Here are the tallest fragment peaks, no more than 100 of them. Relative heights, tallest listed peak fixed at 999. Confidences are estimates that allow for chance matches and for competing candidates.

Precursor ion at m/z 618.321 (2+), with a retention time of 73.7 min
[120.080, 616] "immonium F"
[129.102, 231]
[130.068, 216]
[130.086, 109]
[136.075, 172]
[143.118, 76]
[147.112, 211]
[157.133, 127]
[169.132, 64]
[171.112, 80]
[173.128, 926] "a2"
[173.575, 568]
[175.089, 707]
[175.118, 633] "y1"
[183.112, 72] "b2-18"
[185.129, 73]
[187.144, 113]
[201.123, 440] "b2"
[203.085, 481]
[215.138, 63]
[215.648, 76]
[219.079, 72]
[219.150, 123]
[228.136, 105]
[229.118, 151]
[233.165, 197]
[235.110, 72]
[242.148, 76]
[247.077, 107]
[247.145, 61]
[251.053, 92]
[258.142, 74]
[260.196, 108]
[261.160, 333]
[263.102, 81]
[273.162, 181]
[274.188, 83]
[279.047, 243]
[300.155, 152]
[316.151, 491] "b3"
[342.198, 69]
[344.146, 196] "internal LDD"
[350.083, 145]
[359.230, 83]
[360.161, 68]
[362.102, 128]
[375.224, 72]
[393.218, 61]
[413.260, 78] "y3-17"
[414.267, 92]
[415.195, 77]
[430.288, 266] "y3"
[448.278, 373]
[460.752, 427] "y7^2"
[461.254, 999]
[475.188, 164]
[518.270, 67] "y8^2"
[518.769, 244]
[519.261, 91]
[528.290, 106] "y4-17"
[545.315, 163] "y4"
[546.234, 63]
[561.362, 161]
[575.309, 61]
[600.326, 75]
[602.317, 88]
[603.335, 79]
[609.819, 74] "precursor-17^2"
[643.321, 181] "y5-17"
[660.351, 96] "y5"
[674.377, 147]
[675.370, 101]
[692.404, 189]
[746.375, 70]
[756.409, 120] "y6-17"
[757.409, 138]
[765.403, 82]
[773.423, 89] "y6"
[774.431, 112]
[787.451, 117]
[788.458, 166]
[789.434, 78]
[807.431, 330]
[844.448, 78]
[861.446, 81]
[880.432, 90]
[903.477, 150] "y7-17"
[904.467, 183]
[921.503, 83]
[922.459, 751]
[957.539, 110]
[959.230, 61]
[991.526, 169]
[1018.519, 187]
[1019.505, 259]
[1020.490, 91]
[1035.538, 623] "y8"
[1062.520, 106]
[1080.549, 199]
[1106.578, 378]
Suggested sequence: SLDFLDDVRR
Conf.: 99%
Modified residues: none
Elemental formula: C53H86N16O18
Calculated monoisotopic mass: 1234.6306 Da
Explained intensity: 31%
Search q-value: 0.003
Source protein: Signal peptidase complex catalytic subunit SEC11A (Sec11a, Q9R0P6)
Residues: 3-12
Measured neutral mass: 1234.627 Da
Stretches of unproven order: S1-L2, V8-R9

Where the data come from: The sample derives from Mus musculus. Sample details: material: lacrimal gland; strain: BALB/c; health: healthy control; time: 38 weeks of age; extract: urea lysate, S-Trap tryptic digest. Digestion was done with trypsin. Measured on Orbitrap Fusion ETD (HCD).